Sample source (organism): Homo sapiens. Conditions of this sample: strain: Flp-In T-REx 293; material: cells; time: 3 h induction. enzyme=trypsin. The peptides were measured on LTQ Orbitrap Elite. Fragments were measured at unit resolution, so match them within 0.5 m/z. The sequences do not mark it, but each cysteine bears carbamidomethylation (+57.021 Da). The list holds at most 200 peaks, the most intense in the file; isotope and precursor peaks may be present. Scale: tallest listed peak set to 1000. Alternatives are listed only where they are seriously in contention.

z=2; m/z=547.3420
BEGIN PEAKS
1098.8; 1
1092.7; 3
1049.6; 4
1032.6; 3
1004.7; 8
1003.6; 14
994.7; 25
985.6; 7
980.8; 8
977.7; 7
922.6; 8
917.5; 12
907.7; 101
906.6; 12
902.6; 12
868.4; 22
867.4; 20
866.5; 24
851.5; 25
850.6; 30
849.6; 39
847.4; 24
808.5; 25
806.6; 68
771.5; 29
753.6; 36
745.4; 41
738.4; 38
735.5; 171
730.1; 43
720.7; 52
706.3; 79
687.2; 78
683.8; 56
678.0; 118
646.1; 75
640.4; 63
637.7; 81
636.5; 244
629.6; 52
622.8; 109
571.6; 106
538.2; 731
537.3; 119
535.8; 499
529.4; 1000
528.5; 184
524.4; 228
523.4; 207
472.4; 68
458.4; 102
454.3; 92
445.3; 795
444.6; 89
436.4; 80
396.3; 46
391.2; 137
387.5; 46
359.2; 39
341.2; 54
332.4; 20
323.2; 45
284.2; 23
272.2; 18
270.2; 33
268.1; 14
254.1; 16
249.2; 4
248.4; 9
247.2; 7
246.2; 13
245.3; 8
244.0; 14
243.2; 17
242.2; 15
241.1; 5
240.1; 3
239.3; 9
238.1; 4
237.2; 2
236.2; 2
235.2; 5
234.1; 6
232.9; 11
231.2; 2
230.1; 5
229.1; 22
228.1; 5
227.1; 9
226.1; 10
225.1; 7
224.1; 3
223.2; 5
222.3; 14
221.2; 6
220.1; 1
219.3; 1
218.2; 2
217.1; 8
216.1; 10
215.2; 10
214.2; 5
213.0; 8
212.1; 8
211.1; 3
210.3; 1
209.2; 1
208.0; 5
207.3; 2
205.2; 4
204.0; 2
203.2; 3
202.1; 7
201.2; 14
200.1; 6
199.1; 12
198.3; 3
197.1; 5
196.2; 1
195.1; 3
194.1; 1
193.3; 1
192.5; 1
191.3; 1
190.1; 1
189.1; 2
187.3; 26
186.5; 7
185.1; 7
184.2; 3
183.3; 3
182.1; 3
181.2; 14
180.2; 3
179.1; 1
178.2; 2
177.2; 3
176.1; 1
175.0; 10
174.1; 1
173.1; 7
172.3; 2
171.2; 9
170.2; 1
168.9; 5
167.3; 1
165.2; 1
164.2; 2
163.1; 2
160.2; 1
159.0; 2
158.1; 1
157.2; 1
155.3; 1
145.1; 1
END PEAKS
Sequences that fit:
#1 VSTAVLSITAK[+4.0251] - confident, 99%
Modifications: a SILAC label on K11
Formula: C48H84[2H]4N12O16
Theoretical neutral mass: 1092.6692 Da
Bonds covered: 8 of 10
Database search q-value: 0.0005
Protein match: 26S proteasome non-ATPase regulatory subunit 1 (PSMD1, Q99460)
Position in protein: 828-838
Protein's organism: Homo sapiens
Observed mass: 1092.669 Da
Residues whose order the peaks leave open: T9-K11
Fragment assignments: 187.3 is b2 | 270.2 is b3-H2O | 323.2 is y3 | 341.2 is b4-H2O | 436.4 is y4 | 445.3 is y9-H2O++ | 454.3 is y9++ | 458.4 is b5 | 523.4 is y5 | 538.2 is p-H2O++ | 571.6 is b6 | 636.5 is y6 | 637.7 is y6 isotope | 640.4 is b7-H2O | 735.5 is y7 | 753.6 is b8-H2O | 771.5 is b8 | 806.6 is y8 | 907.7 is y9 | 994.7 is y10